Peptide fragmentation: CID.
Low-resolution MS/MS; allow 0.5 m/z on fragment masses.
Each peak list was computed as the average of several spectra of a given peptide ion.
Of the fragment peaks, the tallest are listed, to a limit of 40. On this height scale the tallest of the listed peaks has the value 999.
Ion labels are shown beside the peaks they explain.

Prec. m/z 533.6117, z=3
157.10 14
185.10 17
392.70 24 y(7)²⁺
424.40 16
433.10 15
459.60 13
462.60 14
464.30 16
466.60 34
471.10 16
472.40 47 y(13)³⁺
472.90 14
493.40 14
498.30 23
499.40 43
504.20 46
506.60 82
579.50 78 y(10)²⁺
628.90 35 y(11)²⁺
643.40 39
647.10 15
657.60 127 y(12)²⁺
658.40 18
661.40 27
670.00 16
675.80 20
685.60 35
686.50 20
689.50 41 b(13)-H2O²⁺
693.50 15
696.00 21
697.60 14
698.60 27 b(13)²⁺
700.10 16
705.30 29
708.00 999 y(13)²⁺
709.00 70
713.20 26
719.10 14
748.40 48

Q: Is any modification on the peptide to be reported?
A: None.

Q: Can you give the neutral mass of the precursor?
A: 1597.813 Da, the result of (m/z minus 1.00728) times 3.

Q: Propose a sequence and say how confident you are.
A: AITGVMIESHLNEGK (0.99)